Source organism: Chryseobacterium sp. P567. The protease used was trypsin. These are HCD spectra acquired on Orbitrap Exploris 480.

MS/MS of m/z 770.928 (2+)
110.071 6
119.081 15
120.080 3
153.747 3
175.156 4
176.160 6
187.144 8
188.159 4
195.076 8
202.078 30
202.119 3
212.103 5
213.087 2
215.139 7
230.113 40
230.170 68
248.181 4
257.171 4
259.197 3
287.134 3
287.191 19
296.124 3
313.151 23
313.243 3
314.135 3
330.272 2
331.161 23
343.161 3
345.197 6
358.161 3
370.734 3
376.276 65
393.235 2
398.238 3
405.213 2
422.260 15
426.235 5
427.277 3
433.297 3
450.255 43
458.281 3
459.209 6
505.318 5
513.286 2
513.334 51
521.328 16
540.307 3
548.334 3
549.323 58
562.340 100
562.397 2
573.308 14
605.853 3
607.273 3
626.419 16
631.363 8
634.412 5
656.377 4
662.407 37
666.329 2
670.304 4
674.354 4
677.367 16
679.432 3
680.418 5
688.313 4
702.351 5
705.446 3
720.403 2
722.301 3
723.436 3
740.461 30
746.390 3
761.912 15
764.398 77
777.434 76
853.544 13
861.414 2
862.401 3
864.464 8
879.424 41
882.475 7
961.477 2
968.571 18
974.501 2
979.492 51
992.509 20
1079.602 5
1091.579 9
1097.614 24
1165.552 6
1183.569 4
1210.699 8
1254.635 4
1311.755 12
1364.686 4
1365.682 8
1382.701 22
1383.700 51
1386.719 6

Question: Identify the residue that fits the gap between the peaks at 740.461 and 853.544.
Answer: Peak-to-peak difference 113.083; matches leucine or isoleucine (L/I), residue mass 113.084.

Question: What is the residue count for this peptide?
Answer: The peptide is 11 residues long.

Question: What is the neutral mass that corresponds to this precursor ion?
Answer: The calculation (m/z − 1.00728) × 2 returns 1539.841 Da.

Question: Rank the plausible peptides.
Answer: TQTIEDINLHK(+229.16)
Certainty: 99%
Alternatives: none close

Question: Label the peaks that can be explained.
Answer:
376.276 → y1 +K(+229.16)
513.334 → y2 +H
626.419 → y3 +L
740.461 → y4 +N
853.544 → y5 +I
427.277 → y5^2
968.571 → y6 +D
1097.614 → y7 +E
1210.699 → y8 +I
605.853 → y8^2
1311.755 → y9 +T
656.377 → y9^2
720.403 → y10^2 +Q
230.113 → b2 +TQ
331.161 → b3 +T
688.313 → b6 +IED
723.436 → y4-17
1079.602 → y7-18
540.307 → y7-18^2
212.103 → b2-18
213.087 → b2-17
313.151 → b3-18
314.135 → b3-17
426.235 → b4-18
670.304 → b6-18
202.119 → a2
343.161 → int(DIN)
358.161 → int(IED)
459.209 → int(TIED)
110.071 → H immonium
230.170 → cleaved tag